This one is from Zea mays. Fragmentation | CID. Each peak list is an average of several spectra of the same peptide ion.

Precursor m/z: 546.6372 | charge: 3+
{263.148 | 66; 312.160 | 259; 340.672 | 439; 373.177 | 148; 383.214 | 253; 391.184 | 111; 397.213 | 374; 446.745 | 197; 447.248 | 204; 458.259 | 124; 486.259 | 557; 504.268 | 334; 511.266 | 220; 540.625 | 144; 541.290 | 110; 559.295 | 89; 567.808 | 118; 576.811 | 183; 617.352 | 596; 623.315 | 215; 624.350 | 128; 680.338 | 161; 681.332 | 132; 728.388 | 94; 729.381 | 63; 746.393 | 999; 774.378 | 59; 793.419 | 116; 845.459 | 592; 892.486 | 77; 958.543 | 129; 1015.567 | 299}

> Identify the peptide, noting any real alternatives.
RSEIHGLVELLESR
How sure: 99%

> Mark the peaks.
312.16: b5++, 340.67: b6++, 373.18: b3, 391.18: y3, 397.21: b7++, 446.75: b8++, 447.25: b8++ isotope, 458.26: a4, 486.26: b4, 504.27: y4, 511.27: b9++, 540.63: parent-H2O+++, 559.30: b10-NH3++, 567.81: b10++, 576.81: y10++, 617.35: y5, 623.32: b5, 624.35: b11++, 680.34: b6, 681.33: b6 isotope, 728.39: y6-H2O, 729.38: y6-H2O isotope, 746.39: y6, 793.42: b7, 845.46: y7, 892.49: b8, 958.54: y8, 1015.57: y9

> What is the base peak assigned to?
Assignment for m/z 746.393: y6, i.e. the last 6 residues (ELLESR), charge 1+.

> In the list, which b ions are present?
b3, b4, b5, b6, b7, b8, b9, b10 and b11.